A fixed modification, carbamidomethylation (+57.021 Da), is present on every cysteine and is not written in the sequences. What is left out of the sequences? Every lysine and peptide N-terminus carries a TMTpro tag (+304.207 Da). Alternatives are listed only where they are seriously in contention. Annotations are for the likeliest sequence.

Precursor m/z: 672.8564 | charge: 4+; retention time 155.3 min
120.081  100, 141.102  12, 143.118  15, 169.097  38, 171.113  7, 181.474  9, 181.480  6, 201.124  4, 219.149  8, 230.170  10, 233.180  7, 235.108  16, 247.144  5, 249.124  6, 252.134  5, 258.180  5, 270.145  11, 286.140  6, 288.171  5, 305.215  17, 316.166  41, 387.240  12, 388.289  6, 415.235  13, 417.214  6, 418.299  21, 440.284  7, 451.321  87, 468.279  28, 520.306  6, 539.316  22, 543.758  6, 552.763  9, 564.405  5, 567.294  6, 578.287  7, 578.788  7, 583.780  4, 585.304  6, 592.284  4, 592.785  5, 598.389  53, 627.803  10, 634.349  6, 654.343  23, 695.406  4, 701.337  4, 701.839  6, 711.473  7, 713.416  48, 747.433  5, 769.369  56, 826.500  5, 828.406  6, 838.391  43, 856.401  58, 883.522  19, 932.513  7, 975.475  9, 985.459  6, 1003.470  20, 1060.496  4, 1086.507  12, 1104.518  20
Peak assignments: y1 451.321 | y2 598.389 | y3 713.416 | y4 826.500 | y5 883.522 | b1 468.279 | b2 539.316 | b3 654.343 | b4 769.369 | b5 856.401 | b6 1003.470 | b7 1104.518 | y3-H2O 695.406 | b5-H2O 838.391 | b6-H2O 985.459 | b7-H2O 1086.507 | a1 440.284 | a5 828.406 | a6 975.475 | internal PA-CO 141.102 | internal GI-CO 143.118 | internal PA 169.097 | internal GI 171.113 | internal TV 201.124 | internal FV-CO 219.149 | internal SF 235.108 | internal FV 247.144 | internal FT 249.124 | internal TPA-H2O 252.134 | internal TPA 270.145 | internal GID 286.140 | internal PAF 316.166 | internal PAFV 415.235 | internal FTPA 417.214 | imm. F 120.081 | tag ion 305.215
Interpretation: YADDSFTPAFVSTVGIDFK (prob. 0.99)
Modifications: only the fixed ones
Monoisotopic mass: 2687.3980 Da
Error: -0.6 ppm
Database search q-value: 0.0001
Neutral mass: 2687.396 Da

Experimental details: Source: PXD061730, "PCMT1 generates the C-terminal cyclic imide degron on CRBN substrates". Species in the dataset: Homo sapiens and Mus musculus. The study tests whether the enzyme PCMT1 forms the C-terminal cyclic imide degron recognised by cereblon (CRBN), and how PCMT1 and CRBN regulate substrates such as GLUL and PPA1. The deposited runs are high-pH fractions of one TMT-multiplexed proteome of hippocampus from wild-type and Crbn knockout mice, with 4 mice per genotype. Experimental condition: run type: fraction series; material: hippocampus; tmt channels: wild type and Crbn knockout mice (4 each); fraction: 14. Protease used: trypsin. Mass spectrometer: Orbitrap Eclipse. Fragmentation method: HCD.